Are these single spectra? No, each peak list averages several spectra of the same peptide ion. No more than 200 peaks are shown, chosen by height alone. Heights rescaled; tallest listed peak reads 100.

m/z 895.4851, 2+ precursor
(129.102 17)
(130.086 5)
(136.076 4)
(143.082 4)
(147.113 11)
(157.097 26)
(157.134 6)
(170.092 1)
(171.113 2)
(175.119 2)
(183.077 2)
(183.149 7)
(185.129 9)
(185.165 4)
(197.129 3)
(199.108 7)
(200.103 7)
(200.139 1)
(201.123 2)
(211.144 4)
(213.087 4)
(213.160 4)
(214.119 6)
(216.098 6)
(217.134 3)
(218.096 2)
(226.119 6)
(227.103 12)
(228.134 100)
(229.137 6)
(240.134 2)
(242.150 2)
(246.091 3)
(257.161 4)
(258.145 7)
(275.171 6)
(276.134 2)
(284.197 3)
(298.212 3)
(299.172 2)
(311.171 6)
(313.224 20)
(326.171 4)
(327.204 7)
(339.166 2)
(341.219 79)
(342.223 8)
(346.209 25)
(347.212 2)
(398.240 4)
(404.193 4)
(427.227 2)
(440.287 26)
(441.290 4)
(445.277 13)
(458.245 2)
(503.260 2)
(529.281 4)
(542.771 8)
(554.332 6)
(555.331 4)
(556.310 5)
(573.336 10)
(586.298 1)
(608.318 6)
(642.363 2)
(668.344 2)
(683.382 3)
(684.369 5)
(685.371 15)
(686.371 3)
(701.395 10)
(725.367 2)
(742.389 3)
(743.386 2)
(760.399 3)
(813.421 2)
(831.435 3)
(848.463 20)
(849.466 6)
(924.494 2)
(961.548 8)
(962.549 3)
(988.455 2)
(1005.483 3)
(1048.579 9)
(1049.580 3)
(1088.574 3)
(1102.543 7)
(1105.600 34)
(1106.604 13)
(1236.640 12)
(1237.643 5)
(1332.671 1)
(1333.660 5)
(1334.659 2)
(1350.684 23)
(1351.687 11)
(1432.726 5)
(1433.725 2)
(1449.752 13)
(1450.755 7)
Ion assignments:
147.113 → y1 +K
275.171 → y2 +Q
346.209 → y3 +A
445.277 → y4 +V
573.336 → y5 +Q
701.395 → y6 +Q
848.463 → y7 +F
961.548 → y8 +L
1048.579 → y9 +S
1105.600 → y10 +G
1236.640 → y11 +M
1350.684 → y12 +N
1449.752 → y13 +V
157.097 → b1 +(+43.01)-I
228.134 → b2 +A
341.219 → b3 +I
440.287 → b4 +V
554.332 → b5 +N
685.371 → b6 +M
742.389 → b7 +G
130.086 → y1-NH3
257.161 → y2-H2O
258.145 → y2-NH3
556.310 → y5-NH3
684.369 → y6-NH3
831.435 → y7-NH3
1088.574 → y10-NH3
1332.671 → y12-H2O
1333.660 → y12-NH3
1432.726 → y13-NH3
668.344 → b6-NH3
924.494 → b9-H2O
129.102 → a1
200.139 → a2
313.224 → a3
157.134 → int AI-CO
171.113 → int VA
185.129 → int AI
185.165 → int IV-CO
200.103 → int AQ
201.123 → int SL
213.160 → int IV
214.119 → int VN
218.096 → int NM-CO
246.091 → int NM
276.134 → int FQ
284.197 → int AIV
299.172 → int QVA
327.204 → int IVN
398.240 → int AIVN
404.193 → int FQQ
427.227 → int QQVA
458.245 → int IVNM
503.260 → int FQQV
229.137 → b2+i
342.223 → b3+i
347.212 → y3+i
441.290 → b4+i
555.331 → b5+i
686.371 → b6+i
743.386 → b7+i
849.466 → y7+i
962.549 → y8+i
1049.580 → y9+i
1106.604 → y10+i
1237.643 → y11+i
1334.659 → y12-NH3+i
1351.687 → y12+i
1433.725 → y13-NH3+i
1450.755 → y13+i
Hits: {"(+43.01)-IAIVNMGSLFQQVAQK": "near certain"}
Modifications: carbamylation on the N-terminus | Bonds covered: 15 of 15 | Protein: Chaperone protein Skp (skp, P0AEU7) | Organism: Escherichia coli | Stretches of unproven order: none

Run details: This sample is of Escherichia coli origin. Fragmentation type: HCD.